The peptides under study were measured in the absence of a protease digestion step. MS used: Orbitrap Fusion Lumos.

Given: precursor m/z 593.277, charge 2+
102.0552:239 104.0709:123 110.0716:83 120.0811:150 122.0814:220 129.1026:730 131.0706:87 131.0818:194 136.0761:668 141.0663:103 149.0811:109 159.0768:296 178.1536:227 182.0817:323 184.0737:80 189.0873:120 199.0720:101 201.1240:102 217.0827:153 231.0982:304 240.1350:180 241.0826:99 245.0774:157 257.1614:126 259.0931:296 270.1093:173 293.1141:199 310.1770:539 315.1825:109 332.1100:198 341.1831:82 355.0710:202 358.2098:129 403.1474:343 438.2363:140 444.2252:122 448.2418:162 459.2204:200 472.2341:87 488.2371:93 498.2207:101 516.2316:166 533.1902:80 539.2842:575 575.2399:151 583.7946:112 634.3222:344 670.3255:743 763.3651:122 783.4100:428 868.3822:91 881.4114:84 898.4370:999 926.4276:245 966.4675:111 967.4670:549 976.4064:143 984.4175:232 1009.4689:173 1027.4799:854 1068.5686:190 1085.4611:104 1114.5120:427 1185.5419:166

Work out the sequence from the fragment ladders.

Precursor (2+) at m/z 593.277: neutral mass 1184.539 Da.

Beginning at water plus a proton (19.018), read the y ions from the C-terminus:
y1 182.0817: +163.0639 = Y
y2 310.1770: +128.0953 = K
y3 438.2363: +128.0593 = Q
y4 539.2842: +101.0479 = T
y5 670.3255: +131.0413 = M
y6 783.4100: +113.0845 = L/I
y7 898.4370: +115.0270 = D
y8 1027.4799: +129.0429 = E
y9 1114.5120: +87.0321 = S
How far from the last y ion to MH+? 71.03 = A

The b-ion series, read from the N-terminus, with a start of 1.007 (one proton):
b2 159.0768: +158.0695 = a gap (could be A + S, or G + T, in either order)
b4 403.1474: +244.0706 = a gap (could be D + E, or M(+15.99) + P, in either order)
b5 516.2316: +113.0842 = L/I

Answer: the peptide is ASEDLMTQKY, with calculated mass 1184.538 Da. Caveat: nothing in these steps tells L from I.

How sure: 99%
Fragment ions:
898.4370: y7
1027.4799: y8
670.3255: y5
136.0761: immonium Y
539.2842: y4
310.1770: y2
783.4100: y6
1114.5120: y9
403.1474: b4
182.0817: y1
159.0768: b2
102.0552: immonium E
332.1100: SED internal
131.0818: a2
270.1093: b3-H2O
1009.4689: y8-H2O
516.2316: b5
1185.5419: parent
245.0774: ED internal
217.0827: SE internal
438.2363: y3
358.2098: TQK internal
257.1614: QK internal
189.0873: SE-CO internal
141.0663: b2-H2O
498.2207: b5-H2O
199.0720: SE-H2O internal
488.2371: a5
881.4114: y7-NH3
Probably mixed in: EEYEWKETA, 2+, precursor 592.76. Ions: b2 259.0931, y4 448.2418, y5 634.3222, y6 763.3651, y7 926.4276